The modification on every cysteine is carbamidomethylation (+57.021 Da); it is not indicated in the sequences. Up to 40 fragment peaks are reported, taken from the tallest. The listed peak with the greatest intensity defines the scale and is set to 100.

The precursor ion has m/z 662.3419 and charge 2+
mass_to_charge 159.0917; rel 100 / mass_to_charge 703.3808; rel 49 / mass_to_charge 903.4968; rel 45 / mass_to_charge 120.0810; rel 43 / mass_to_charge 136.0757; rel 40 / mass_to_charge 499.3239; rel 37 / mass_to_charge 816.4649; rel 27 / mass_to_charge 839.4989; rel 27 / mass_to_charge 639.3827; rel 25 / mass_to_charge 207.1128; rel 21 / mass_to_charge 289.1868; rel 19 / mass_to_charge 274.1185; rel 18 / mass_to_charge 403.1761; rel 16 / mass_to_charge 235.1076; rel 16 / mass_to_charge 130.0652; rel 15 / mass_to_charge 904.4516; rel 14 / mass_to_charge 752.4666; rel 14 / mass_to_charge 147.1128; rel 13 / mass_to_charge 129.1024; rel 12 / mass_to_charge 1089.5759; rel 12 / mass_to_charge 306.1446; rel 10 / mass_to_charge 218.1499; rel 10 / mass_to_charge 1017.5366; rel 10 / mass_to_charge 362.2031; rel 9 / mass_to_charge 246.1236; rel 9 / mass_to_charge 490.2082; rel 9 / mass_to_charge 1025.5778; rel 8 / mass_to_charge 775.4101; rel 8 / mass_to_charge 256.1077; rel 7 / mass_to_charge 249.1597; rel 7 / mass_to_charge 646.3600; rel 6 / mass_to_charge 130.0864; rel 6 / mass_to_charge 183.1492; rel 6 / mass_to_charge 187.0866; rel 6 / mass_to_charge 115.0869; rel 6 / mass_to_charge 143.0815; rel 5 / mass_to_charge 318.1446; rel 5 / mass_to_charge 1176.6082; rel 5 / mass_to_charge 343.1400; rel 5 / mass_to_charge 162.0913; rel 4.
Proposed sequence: FSWSLGM[Oxidation]PIAAK - 0.99
PTMs: oxidation on M7
Elemental formula: C62H94N14O16S
Calculated mass: 1322.6693 Da
Share of listed intensity explained: 80%
Cleavages seen: 10 of 11
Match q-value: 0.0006
Neutral mass: 1322.669 Da
Stretches of unproven order: P8-I9
Explained peaks: 115.0869 int. AA-CO; 120.0810 imm(F); 129.1024 y1-H2O; 130.0864 y1-NH3; 143.0815 int. AA; 147.1128 y1; 159.0917 imm(W); 207.1128 a2; 218.1499 y2; 235.1076 b2; 246.1236 int. SW-CO; 256.1077 int. SW-H2O; 274.1185 int. SW; 289.1868 y3; 403.1761 b3-H2O; 490.2082 b4-H2O; 499.3239 y5; 639.3827 y7-CH4SO; 646.3600 y6; 703.3808 y7; 752.4666 y8-CH4SO; 816.4649 y8; 839.4989 y9-CH4SO; 903.4968 y9; 1025.5778 y10-CH4SO; 1089.5759 y10; 1176.6082 y11

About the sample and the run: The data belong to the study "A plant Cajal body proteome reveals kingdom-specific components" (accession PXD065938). The biological source of the sample is Nicotiana benthamiana. Conditions of this sample: material: leaf; extract: streptavidin-enriched biotinylated proteins; treatment: biotin labelling; method: Q Exactive HF, top7; pooled peak list. Enzyme used for proteolysis: trypsin. Peaks come from MaxQuant's processed lists, in which most multiply charged fragments are given as 1+.